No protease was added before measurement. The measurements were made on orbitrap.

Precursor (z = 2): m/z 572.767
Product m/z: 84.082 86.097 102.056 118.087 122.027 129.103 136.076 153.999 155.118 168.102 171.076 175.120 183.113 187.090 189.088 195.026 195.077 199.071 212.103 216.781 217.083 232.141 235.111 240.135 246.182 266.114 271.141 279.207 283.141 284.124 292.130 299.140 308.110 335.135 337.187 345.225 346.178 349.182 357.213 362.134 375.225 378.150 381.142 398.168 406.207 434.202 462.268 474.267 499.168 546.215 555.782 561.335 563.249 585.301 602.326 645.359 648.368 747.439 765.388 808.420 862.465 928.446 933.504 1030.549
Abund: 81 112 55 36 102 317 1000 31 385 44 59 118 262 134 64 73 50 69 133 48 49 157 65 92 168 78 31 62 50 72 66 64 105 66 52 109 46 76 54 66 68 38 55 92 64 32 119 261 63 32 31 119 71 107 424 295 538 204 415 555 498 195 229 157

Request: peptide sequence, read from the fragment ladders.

Precursor m/z 572.767 at 2+ works out to 1143.519 Da neutral mass.

Here is the y series, read from the C-terminus and starting from water plus a proton (19.018):
y1 175.120: +156.102 = R
y2 232.141: +57.021 = G
y3 345.225: +113.084 = L/I
y4 474.267: +129.042 = E
y5 602.326: +128.059 = Q
y6 765.388: +163.062 = Y
y7 928.446: +163.058 = Y
From the last y ion to the whole peptide (MH+): 216.08 = perhaps C + L/I, or D + T, or E + S (order unknown)

Sequence with mass gaps: <216.08>YYQELGR. Read L as L or I.

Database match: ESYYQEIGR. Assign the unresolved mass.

Gap 216.08 -> ES (216.075)
The whole peptide comes to 1143.520 Da, against 1143.519 measured.

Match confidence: almost certain
Identified fragments:
* 86.097 = imm. L/I
* 102.056 = a1
* 136.076 = imm. Y
* 175.120 = y1
* 189.088 = a2
* 199.071 = b2-H2O
* 217.083 = b2
* 232.141 = y2
* 345.225 = y3
* 362.134 = b3-H2O
* 474.267 = y4
* 585.301 = y5-NH3
* 602.326 = y5
* 765.388 = y6
* 928.446 = y7
Probable second peptide in the scan: NPADVSVISSR (2+), giving b2 212.103, b3 283.141, y3 349.182, b4 398.168, y4 462.268, y5 561.335, y6 648.368, y7 747.439, y8 862.465, y9 933.504, y10 1030.549